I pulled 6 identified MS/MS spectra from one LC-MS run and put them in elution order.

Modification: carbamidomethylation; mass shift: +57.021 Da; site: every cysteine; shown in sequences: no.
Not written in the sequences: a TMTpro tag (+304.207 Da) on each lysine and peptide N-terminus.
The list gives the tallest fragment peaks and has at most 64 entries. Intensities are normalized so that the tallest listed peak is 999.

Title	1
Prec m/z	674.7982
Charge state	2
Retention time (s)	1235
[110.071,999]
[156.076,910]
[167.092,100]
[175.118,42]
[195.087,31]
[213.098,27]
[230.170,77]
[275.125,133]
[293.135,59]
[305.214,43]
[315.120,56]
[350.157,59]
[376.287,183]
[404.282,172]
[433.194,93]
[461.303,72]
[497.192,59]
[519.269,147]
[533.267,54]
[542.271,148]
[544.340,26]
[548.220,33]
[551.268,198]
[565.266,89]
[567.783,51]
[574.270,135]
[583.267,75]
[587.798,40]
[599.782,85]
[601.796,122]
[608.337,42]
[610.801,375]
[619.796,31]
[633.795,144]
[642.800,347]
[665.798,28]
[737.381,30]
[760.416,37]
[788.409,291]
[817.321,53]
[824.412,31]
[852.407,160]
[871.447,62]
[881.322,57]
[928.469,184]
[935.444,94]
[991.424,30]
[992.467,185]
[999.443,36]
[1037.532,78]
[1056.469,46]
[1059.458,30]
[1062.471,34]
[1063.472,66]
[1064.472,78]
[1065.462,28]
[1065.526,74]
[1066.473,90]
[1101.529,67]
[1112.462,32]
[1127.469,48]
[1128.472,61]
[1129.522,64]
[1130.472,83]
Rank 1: VGM(+15.99)EDM(+15.99)GHH (prob. 99%)
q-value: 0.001 | Protein match: Tubulointerstitial nephritis antigen-like (TINAGL1, Q9GZM7) | Position in protein: 459-467
What each peak is: 156.076 y1, 293.135 y2, 350.157 y3, 497.192 y4, 404.282 b1, 461.303 b2, 608.337 b3, 737.381 b4, 852.407 b5, 999.443 b6, 1056.469 b7, 275.125 y2-H2O, 433.194 y4-CH4SO, 548.220 y5-CH4SO, 881.322 y8-CH4SO, 544.340 b3-CH4SO, 788.409 b5-CH4SO, 935.444 b6-CH4SO, 992.467 b7-CH4SO, 1129.522 b8-CH4SO, 376.287 a1, 824.412 a5, 642.800 prec-CH4SO++, 665.798 prec-H2O++, 110.071 immonium H, 305.214 tag ion

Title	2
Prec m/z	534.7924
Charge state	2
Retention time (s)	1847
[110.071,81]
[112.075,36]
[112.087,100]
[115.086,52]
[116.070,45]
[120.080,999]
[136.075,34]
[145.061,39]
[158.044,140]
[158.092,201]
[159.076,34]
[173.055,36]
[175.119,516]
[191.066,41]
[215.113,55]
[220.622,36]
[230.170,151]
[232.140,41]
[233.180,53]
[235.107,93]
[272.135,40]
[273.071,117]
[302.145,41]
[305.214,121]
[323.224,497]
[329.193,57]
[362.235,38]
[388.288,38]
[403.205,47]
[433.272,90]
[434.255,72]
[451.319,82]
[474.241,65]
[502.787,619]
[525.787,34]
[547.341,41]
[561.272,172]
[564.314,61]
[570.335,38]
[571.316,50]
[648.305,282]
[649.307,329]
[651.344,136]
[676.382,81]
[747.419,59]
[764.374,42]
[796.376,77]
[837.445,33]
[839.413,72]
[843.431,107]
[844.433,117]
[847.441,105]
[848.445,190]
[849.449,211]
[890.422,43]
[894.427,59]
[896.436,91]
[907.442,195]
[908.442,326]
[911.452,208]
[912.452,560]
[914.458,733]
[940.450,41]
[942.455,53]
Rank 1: GAMSVSGR (prob. 90%)
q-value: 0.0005 | Protein match: Laminin subunit alpha-5 (LAMA5, O15230) | Position in protein: 938-945
What each peak is: 175.119 y1, 232.140 y2, 362.235 b1, 433.272 b2, 564.314 b3, 651.344 b4, 837.445 b6, 158.092 y1-NH3, 215.113 y2-NH3, 302.145 y3-NH3, 525.787 prec-H2O++, 112.087 immonium R-NH3, 305.214 tag ion

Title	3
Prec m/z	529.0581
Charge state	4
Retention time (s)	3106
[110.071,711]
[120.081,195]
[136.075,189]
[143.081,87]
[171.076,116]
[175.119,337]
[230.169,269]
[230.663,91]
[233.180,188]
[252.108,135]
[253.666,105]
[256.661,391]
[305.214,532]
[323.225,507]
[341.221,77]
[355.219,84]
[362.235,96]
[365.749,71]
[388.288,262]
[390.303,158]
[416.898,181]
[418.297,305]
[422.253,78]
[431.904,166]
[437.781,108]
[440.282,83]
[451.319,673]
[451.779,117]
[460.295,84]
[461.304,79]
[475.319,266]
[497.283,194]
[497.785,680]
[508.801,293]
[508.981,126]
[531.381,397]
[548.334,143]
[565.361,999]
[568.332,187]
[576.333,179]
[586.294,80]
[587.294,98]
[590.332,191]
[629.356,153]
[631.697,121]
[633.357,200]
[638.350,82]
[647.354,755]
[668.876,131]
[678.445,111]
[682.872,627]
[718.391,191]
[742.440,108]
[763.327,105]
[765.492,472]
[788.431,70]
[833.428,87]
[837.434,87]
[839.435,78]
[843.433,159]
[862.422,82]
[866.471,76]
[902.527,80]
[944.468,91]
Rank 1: IIPHHNYNAAINK (prob. 99%)
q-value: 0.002 | Protein match: Coagulation factor IX (F9, P00740) | Position in protein: 299-311
What each peak is: 451.319 y1, 565.361 y2, 678.445 y3, 418.297 b1, 531.381 b2, 765.492 b4, 451.779 b5++, 508.801 b6++, 590.332 b7++, 647.354 b8++, 431.904 b8+++, 682.872 b9++, 718.391 b10++, 548.334 y2-NH3, 638.350 b8-H2O++, 390.303 a1, 143.081 AA internal, 252.108 HN internal, 763.327 PHHNYN internal, 110.071 immonium H, 136.075 immonium Y, 305.214 tag ion

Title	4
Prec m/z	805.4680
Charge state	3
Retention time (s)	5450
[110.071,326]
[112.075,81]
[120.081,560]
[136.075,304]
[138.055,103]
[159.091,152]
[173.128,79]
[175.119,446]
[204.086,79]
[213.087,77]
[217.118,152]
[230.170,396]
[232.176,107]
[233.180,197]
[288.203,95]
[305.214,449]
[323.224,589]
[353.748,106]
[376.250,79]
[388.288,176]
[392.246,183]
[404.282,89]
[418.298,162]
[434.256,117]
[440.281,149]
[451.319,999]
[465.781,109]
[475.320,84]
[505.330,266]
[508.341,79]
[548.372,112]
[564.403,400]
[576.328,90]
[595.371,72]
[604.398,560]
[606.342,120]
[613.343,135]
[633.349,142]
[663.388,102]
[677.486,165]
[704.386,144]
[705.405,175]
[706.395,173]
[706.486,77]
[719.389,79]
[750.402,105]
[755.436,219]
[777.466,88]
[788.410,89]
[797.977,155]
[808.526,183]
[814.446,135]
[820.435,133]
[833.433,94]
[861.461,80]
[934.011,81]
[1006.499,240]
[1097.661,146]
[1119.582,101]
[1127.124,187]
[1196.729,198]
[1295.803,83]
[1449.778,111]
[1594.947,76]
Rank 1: ETAVDGELVVLYDVKR (prob. 90%)
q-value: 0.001 | Protein match: Inter-alpha-trypsin inhibitor heavy chain H2 (ITIH2, P19823) | Position in protein: 266-281
What each peak is: 175.119 y1, 706.486 y3, 353.748 y3++, 1097.661 y6, 1196.729 y7, 1295.803 y8, 1594.947 y11, 797.977 y11++, 434.256 b1, 606.342 b3, 705.405 b4, 820.435 b5, 1006.499 b7, 1119.582 b8, 136.075 immonium Y, 305.214 tag ion

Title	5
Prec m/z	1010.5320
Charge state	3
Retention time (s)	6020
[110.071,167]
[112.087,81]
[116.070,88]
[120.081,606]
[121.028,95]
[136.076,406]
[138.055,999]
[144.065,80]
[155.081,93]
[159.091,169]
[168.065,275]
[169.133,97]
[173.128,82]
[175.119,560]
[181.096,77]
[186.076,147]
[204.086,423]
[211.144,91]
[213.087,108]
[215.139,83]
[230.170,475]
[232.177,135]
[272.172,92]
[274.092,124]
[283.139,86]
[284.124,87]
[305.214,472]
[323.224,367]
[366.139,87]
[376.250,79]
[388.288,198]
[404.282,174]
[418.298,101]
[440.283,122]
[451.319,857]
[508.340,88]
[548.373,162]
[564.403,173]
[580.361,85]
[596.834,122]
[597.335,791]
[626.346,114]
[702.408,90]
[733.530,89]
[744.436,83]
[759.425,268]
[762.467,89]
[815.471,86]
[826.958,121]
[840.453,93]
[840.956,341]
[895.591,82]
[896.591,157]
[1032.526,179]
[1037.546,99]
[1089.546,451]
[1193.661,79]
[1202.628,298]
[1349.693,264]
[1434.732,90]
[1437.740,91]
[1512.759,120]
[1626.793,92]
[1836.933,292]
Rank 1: EKPDDPLNYFLGGCAGGLTLGAR (prob. 90%)
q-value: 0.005 | Protein match: NADH dehydrogenase [ubiquinone] 1 alpha subcomplex subunit 11 (NDUFA11, Q86Y39) | Position in protein: 82-104
What each peak is: 175.119 y1, 744.436 y8, 815.471 y9, 1032.526 y11, 1089.546 y12, 1202.628 y13, 1349.693 y14, 1512.759 y15, 1626.793 y16, 1836.933 y18, 1193.661 b5, 597.335 b5++, 702.408 b7++, 759.425 b8++, 840.956 b9++, 112.087 immonium R-NH3, 120.081 immonium F, 136.076 immonium Y, 305.214 tag ion

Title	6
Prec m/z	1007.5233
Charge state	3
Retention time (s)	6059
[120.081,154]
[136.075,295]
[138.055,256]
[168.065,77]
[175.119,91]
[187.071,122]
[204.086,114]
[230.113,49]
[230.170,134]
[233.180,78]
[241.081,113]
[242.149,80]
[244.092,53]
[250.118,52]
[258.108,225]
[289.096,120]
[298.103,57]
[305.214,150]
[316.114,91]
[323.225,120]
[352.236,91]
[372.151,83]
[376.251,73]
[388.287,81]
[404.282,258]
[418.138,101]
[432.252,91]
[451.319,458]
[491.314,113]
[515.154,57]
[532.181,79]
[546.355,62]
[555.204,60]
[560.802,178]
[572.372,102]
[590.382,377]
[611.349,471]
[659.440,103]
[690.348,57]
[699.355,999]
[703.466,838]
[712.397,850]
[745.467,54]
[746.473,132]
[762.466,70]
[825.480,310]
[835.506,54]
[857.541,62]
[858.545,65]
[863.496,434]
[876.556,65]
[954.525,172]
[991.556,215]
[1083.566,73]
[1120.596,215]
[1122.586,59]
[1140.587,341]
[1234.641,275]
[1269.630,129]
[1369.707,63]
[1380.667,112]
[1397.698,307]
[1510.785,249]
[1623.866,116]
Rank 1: VSVLCQENYLIQEGEEITCK (prob. 99%)
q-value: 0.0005 | Protein match: Complement factor H (CFH, P08603) | Position in protein: 835-854
What each peak is: 451.319 y1, 611.349 y2, 712.397 y3, 825.480 y4, 954.525 y5, 1083.566 y6, 1140.587 y7, 1269.630 y8, 404.282 b1, 491.314 b2, 590.382 b3, 703.466 b4, 863.496 b5, 991.556 b6, 1120.596 b7, 1234.641 b8, 1397.698 b9, 1510.785 b10, 1623.866 b11, 1122.586 y7-H2O, 690.348 y9-H2O++, 572.372 b3-H2O, 1380.667 b9-NH3, 835.506 a5, 1369.707 a9, 187.071 EG internal, 230.113 QE-CO internal, 242.149 IQ internal, 244.092 EN internal, 258.108 QE internal, 289.096 CQ internal, 298.103 EGE-H2O internal, 316.114 EGE internal, 372.151 QEN internal, 418.138 CQE internal, 532.181 CQEN internal, 136.075 immonium Y, 305.214 tag ion

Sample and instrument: Derived from Homo sapiens. Enzymatic digestion was performed using trypsin. Spectra from Orbitrap Exploris 480, fragmentation method HCD.